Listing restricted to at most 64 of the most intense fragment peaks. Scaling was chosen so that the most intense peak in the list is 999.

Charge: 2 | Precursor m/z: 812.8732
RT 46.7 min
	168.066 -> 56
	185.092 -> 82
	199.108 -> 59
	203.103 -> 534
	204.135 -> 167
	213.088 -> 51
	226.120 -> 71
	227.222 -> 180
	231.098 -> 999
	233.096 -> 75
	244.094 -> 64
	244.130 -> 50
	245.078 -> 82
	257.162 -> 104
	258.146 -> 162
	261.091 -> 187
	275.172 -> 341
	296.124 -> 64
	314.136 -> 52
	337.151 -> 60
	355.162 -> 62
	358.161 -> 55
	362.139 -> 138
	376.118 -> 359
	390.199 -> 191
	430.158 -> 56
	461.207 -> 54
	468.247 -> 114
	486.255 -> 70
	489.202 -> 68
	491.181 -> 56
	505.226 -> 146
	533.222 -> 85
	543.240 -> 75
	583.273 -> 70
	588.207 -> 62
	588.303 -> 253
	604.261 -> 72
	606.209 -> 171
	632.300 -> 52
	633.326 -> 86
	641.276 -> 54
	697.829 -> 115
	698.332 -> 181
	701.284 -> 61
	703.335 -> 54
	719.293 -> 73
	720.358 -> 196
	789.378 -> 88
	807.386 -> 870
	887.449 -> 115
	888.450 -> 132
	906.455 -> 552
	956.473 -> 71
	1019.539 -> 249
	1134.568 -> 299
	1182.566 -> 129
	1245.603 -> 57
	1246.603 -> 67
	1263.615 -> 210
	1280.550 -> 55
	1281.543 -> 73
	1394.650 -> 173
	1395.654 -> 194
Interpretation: TEMEDLVSSKDDAGK (secure, 99%)
Modified residues: none | Mass error: +1.3 ppm | Intensity explained: 78% | Bond coverage: 12 of 14 | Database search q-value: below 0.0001 | Source protein: Myosin-9a isoform X1 (myh9a, A0A8M2BD16) | Position in protein: 1508-1522 | Precursor neutral mass: 1623.732 Da | Order not shown by the fragments: T1-E2, G14-K15
Annotation: {"204.135": "y2", "275.172": "y3", "390.199": "y4", "505.226": "y5", "633.326": "y6", "720.358": "y7", "807.386": "y8", "906.455": "y9", "1019.539": "y10", "1134.568": "y11", "1263.615": "y12", "1394.650": "y13", "697.829": "y13 2+", "231.098": "b2", "362.139": "b3", "491.181": "b4", "606.209": "b5", "719.293": "b6", "257.162": "y3-H2O", "258.146": "y3-NH3", "789.378": "y8-H2O", "888.450": "y9-H2O", "1245.603": "y12-H2O", "213.088": "b2-H2O", "701.284": "b6-H2O", "203.103": "a2", "233.096": "int. EM-CO", "244.094": "int. DAG", "244.130": "int. KD", "245.078": "int. ED", "261.091": "int. EM", "358.161": "int. EDL", "376.118": "int. MED", "489.202": "int. MEDL", "698.332": "y13 2+ iso1", "1246.603": "y12-H2O iso1", "1395.654": "y13 iso1"}

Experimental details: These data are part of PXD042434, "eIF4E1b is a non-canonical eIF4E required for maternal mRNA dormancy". The biological source of the sample is Danio rerio. The enzyme used for digestion was trypsin. Ions fragmented via HCD.